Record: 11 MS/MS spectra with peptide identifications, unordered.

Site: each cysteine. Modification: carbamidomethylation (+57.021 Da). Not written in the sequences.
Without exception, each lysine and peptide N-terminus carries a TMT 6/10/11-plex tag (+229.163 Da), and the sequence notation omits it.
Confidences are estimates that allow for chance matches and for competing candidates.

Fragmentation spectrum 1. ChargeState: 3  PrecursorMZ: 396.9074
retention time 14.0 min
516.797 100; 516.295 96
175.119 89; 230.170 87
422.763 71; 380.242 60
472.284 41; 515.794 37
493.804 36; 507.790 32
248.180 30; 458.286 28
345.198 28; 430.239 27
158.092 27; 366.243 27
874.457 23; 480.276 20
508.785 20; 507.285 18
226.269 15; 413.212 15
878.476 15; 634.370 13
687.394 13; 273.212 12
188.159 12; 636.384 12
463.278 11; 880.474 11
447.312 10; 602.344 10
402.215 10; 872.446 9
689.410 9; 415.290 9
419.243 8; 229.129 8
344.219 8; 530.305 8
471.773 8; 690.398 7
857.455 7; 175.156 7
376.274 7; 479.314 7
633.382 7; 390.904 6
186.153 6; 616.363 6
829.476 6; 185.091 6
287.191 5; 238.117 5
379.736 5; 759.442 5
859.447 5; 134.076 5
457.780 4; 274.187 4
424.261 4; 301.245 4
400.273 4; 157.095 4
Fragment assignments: 158.09 y1-NH3; 175.12 y1; 229.13 y2-NH3; 230.17 whole tag; 345.20 b1; 380.24 b3 2+; 390.90 p-H2O 3+; 402.22 b2; 413.21 y4-NH3; 422.76 y6 2+; 430.24 y4; 463.28 b5-H2O 2+; 472.28 b5 2+
Rank 1: DGKPSAR (good)
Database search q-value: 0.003 | Species: Homo sapiens | Neutral mass: 1187.700 Da

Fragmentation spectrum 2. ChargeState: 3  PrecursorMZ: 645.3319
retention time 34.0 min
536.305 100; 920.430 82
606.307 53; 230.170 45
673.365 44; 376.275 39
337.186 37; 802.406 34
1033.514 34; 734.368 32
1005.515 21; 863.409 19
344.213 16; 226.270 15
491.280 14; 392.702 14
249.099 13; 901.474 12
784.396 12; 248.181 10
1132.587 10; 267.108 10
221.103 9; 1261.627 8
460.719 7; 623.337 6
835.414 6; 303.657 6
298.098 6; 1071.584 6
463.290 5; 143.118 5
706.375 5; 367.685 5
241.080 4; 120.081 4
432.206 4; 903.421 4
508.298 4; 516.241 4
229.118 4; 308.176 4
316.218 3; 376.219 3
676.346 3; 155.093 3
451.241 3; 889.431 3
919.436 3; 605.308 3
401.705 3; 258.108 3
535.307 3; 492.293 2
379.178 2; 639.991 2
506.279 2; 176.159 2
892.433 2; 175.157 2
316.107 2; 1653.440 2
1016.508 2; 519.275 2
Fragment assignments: 120.08 F immonium; 229.12 int. VE; 230.17 whole tag; 249.10 int. EH-H2O; 258.11 int. QE; 267.11 int. EH; 298.10 int. HC; 316.22 a1; 337.19 y3 2+; 344.21 b1; 376.28 y1; 392.70 y4-H2O 2+; 401.71 y4 2+; 451.24 y5 2+; 463.29 a2; 491.28 b2; 519.28 y2-NH3; 536.31 y2; 606.31 b3; 673.37 y3; 706.38 a4; 734.37 b4; 784.40 y4-H2O; 802.41 y4; 835.41 a5; 863.41 b5; 892.43 a6; 901.47 y5; 920.43 b6; 1005.52 a7; 1033.51 b7; 1071.58 y7; 1132.59 b8; 1261.63 b9
Rank 1: NFDQEGLVEHCK (firm)
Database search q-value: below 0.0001 | Species: Homo sapiens | Neutral mass: 1932.974 Da

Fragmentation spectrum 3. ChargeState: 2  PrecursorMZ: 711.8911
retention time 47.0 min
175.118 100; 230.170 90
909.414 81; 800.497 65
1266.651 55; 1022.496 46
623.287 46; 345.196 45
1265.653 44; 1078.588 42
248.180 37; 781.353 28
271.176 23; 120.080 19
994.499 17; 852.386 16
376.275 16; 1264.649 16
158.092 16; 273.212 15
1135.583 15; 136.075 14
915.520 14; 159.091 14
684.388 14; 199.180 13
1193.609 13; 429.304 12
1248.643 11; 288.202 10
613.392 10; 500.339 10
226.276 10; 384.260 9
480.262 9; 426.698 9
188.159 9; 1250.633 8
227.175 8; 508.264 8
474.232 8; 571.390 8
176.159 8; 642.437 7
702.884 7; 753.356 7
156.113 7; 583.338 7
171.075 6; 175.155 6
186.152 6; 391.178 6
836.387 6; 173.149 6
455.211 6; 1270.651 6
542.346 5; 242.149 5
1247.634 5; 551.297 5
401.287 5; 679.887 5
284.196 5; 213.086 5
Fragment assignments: 136.08 Y immonium; 158.09 y1-NH3; 175.12 y1; 199.18 int. LL-CO; 227.18 int. LL; 230.17 whole tag; 242.15 int. AGL; 271.18 y2-NH3; 284.20 int. GLL; 288.20 y2; 345.20 b1; 384.26 y3-NH3; 401.29 y3; 480.26 a2; 508.26 b2; 571.39 y5; 623.29 b3; 642.44 y6; 702.88 p-H2O 2+; 753.36 a5; 781.35 b5; 800.50 y8; 852.39 b6; 909.41 b7; 915.52 y9; 994.50 a8; 1022.50 b8; 1078.59 y10; 1135.58 b9
Rank 1: DYDSAAGLLIR (firm)
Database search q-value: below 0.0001 | Species: Homo sapiens | Neutral mass: 1421.768 Da

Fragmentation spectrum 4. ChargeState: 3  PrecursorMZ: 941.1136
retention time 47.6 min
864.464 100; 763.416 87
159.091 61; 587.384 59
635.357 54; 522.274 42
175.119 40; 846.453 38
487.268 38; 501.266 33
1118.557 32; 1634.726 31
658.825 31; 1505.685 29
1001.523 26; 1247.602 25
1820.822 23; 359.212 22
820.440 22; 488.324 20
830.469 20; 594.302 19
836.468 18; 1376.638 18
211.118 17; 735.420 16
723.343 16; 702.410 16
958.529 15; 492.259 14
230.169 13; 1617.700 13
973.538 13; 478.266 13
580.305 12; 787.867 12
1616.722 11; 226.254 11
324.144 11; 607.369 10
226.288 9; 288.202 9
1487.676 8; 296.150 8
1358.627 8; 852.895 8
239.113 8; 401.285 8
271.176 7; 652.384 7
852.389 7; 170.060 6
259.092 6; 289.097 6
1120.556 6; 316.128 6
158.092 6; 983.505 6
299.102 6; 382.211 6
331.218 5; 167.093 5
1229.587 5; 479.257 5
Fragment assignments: 158.09 y1-NH3; 159.09 W immonium; 175.12 y1; 211.12 int. TH-CO; 230.17 whole tag; 239.11 int. TH; 259.09 int. EE; 271.18 y2-NH3; 288.20 y2; 289.10 int. CQ; 296.15 int. HW-CO; 316.13 int. WE; 324.14 int. HW; 331.22 a1; 359.21 b1; 401.29 y3; 492.26 b6-H2O 2+; 501.27 b6 2+; 522.27 b2; 587.38 y5; 594.30 b7 2+; 607.37 a3; 635.36 b3; 658.83 b8 2+; 702.41 y6; 723.34 b9 2+; 735.42 a4; 763.42 b4; 787.87 b10 2+; 830.47 y7; 836.47 a5; 846.45 b5-H2O; 852.39 b11 2+; 852.90 b11 2+ isotope; 864.46 b5; 958.53 y8; 983.51 b6-H2O; 1001.52 b6; 1118.56 y9; 1229.59 y10-H2O; 1247.60 y10; 1358.63 y11-H2O; 1376.64 y11; 1487.68 y12-H2O; 1505.69 y12; 1616.72 y13-H2O; 1617.70 y13-NH3; 1634.73 y13
Rank 1: EYLQTHWEEEECQQDVSLLR (firm)
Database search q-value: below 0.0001 | Species: Homo sapiens | Neutral mass: 2820.319 Da

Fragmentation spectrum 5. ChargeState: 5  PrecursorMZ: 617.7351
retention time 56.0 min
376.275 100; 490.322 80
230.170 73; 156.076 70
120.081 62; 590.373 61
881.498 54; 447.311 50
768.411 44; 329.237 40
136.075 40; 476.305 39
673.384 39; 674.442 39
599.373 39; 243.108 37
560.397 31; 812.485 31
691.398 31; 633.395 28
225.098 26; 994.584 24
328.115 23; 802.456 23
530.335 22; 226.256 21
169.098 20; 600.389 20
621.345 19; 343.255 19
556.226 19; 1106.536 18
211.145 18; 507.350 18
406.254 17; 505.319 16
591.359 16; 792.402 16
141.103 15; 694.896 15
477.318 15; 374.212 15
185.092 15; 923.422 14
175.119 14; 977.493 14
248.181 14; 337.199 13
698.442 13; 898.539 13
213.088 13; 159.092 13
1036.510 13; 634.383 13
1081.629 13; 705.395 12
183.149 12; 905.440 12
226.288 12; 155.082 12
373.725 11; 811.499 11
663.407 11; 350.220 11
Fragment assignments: 120.08 F immonium; 136.08 Y immonium; 230.17 whole tag; 328.12 int. PDD; 329.24 b1; 350.22 int. LHV; 376.28 y1; 406.25 y5 2+; 447.31 y2; 476.31 b2; 556.23 int. PDDLD; 560.40 y3; 663.41 a4; 673.38 b4-H2O; 674.44 y4; 691.40 b4; 694.90 y10 2+; 811.50 y5; 881.50 y6-NH3; 898.54 y6
Rank 1: VFNTTPDDLDLHVIYDVSHNIAK (good)
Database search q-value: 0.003 | Species: Homo sapiens | Neutral mass: 3083.639 Da

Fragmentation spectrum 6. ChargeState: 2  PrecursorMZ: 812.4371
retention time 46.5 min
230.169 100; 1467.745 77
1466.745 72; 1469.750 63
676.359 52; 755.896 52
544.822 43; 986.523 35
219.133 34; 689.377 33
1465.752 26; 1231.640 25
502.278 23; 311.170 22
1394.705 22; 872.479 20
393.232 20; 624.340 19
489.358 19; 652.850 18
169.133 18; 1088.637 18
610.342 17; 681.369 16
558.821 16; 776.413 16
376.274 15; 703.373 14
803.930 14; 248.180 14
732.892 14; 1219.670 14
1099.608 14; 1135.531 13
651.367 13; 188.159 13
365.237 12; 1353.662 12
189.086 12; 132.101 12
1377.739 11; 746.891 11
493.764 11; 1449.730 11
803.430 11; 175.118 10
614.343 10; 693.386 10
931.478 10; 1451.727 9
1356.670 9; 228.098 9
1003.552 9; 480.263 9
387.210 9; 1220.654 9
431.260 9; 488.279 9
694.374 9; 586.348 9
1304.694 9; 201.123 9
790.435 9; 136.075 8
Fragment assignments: 132.10 y1; 136.08 Y immonium; 201.12 y2-H2O; 219.13 y2; 230.17 whole tag; 311.17 int. PVN; 365.24 a1; 393.23 b1; 480.26 b2; 493.76 b7-NH3 2+; 502.28 b7 2+; 558.82 b8 2+; 624.34 b9 2+; 652.85 b10 2+; 676.36 b4-NH3; 693.39 b4; 694.37 b11-H2O 2+; 703.37 b11 2+; 746.89 b12 2+; 790.44 b5; 803.43 p-H2O 2+; 803.93 p-NH3 2+; 872.48 b6-NH3; 986.52 b7-NH3; 1003.55 b7; 1099.61 b8-NH3; 1231.64 y12; 1304.69 b10
Rank 1: YSGRPVNLMGTSL (firm)
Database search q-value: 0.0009 | Species: Homo sapiens | Neutral mass: 1622.860 Da

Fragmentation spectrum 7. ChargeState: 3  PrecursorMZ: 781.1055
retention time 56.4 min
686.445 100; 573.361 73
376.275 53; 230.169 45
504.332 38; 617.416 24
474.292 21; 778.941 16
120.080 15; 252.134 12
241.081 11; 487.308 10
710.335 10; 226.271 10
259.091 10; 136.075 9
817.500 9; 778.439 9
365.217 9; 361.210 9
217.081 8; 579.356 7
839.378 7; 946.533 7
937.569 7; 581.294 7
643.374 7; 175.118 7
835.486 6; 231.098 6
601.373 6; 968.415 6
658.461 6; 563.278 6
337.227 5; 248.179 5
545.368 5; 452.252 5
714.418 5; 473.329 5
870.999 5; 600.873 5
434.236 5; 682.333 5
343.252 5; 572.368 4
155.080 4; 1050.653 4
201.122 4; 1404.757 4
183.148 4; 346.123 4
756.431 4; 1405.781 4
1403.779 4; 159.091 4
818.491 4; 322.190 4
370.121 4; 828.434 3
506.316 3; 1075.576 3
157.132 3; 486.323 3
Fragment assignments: 155.08 int. PG; 201.12 int. LS; 217.08 int. SE; 230.17 whole tag; 231.10 int. EE-CO; 241.08 int. EE-H2O; 252.13 int. PPG; 259.09 int. EE; 346.12 int. SEE; 361.21 b1; 365.22 int. IPPG; 376.28 y1; 452.25 int. PPGLS; 474.29 b2; 486.32 y2-H2O; 487.31 y2-NH3; 504.33 y2; 545.37 a3; 573.36 b3; 581.29 int. PPGLSE; 617.42 y3; 686.45 b4; 817.50 y5; 828.43 y13 2+; 937.57 b7; 946.53 y6; 1050.65 b8; 1075.58 y7
Rank 1: MLVIPPGLSEEEEALQK (firm)
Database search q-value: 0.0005 | Species: Homo sapiens | Neutral mass: 2340.295 Da

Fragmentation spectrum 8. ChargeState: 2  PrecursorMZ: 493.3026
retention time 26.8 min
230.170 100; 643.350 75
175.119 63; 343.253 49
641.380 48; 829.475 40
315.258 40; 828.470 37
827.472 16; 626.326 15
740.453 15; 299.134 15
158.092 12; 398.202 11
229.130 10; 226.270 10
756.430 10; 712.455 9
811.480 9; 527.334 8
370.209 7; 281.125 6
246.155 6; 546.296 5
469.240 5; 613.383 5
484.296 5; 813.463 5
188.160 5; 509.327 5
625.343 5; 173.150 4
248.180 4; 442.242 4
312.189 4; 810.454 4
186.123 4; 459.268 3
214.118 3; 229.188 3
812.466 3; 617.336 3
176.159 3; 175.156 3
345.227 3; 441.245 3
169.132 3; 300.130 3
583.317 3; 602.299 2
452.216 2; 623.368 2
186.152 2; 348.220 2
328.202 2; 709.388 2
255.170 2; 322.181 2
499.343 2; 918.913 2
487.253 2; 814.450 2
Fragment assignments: 158.09 y1-NH3; 175.12 y1; 186.12 int. NV-CO; 214.12 int. NV; 229.13 y2-NH3; 230.17 whole tag; 246.16 y2; 281.13 int. PSN-H2O; 299.13 int. PSN; 315.26 a1; 322.18 y6 2+; 328.20 y3-NH3; 343.25 b1; 345.23 y3; 398.20 int. PSNV; 442.24 y4-NH3; 459.27 y4; 469.24 int. PSNVA; 484.30 p-H2O 2+; 499.34 a3; 509.33 b3-H2O; 527.33 b3; 546.30 y5; 613.38 a4; 623.37 b4-H2O; 625.34 y6-H2O; 626.33 y6-NH3; 641.38 b4; 643.35 y6; 712.46 a5; 740.45 b5; 811.48 b6
Rank 1: LPSNVAR (firm)
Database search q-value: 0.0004 | Species: Homo sapiens | Neutral mass: 984.591 Da

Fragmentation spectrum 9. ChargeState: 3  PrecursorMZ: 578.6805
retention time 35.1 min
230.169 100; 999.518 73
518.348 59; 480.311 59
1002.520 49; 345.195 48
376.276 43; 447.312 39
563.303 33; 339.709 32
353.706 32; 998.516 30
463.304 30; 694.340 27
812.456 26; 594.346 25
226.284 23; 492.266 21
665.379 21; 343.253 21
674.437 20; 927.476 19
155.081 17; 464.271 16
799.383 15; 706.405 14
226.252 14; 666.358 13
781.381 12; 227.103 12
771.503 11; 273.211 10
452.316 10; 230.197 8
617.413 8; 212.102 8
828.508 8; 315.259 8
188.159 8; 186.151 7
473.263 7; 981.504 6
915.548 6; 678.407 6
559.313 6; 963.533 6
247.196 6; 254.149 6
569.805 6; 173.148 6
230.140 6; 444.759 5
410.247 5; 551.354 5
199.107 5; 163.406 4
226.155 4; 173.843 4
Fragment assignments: 212.10 int. GPG; 230.17 whole tag; 254.15 int. PGV; 315.26 a1; 343.25 b1; 353.71 b4 2+; 376.28 y1; 410.25 b5 2+; 444.76 b6-H2O 2+; 447.31 y2; 452.32 a2; 473.26 b7-H2O 2+; 480.31 b2; 518.35 y3; 559.31 b9 2+; 617.41 y4; 674.44 y5; 678.41 a4; 706.41 b4; 828.51 y7; 915.55 y8; 963.53 b7
Rank 1: LHPELSGPGVAAK (firm)
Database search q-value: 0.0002 | Species: Homo sapiens | Neutral mass: 1733.020 Da

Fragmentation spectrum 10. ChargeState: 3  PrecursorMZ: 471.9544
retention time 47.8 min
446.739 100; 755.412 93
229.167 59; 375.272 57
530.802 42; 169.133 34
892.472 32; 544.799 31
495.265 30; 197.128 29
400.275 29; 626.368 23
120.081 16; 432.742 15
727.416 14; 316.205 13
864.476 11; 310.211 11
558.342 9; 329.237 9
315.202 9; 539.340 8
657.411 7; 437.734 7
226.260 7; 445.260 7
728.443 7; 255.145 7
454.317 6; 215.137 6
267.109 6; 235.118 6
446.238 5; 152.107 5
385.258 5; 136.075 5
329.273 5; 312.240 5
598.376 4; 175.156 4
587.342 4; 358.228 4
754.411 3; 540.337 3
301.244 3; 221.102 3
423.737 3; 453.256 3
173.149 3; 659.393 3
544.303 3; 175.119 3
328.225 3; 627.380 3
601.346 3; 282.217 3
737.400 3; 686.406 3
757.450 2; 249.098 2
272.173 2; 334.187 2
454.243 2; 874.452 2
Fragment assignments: 120.08 F immonium; 136.08 Y immonium; 358.23 b1; 445.26 b2; 539.34 y2; 540.34 b3-H2O; 558.34 b3; 657.41 b4; 686.41 y3; 728.44 b5; 757.45 y4
Rank 1: QSLVAFYK (good)
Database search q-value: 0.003 | Species: Homo sapiens | Neutral mass: 1412.841 Da

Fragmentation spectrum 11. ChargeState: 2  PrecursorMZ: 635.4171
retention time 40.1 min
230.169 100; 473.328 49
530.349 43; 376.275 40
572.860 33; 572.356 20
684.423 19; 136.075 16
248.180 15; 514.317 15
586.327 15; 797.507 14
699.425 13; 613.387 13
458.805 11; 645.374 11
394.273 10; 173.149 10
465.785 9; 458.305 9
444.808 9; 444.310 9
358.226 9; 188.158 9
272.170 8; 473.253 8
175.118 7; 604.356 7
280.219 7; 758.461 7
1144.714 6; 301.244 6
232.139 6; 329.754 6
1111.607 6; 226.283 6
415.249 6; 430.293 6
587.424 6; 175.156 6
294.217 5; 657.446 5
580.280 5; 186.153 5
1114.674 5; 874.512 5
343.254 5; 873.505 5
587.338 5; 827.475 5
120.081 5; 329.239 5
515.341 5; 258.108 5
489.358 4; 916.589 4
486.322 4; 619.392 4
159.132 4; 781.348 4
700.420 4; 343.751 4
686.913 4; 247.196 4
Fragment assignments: 230.17 whole tag; 358.23 b1; 376.28 y1; 415.25 b2; 473.33 y2; 486.32 a3; 514.32 b3; 613.39 b4; 657.45 y4; 684.42 b5; 797.51 b6
Rank 1: QGVVALPK (firm)
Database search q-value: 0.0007 | Species: Homo sapiens | Neutral mass: 1268.820 Da

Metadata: Sample: Homo sapiens. Conditions of this sample: strain: SaOS-2; material: osteosarcoma cells; tmt mix: MST4 overexpression and empty vector control, three replicates each. The protein sample was treated with trypsin for digestion. Fragment spectra were generated by HCD and measured on Orbitrap Fusion.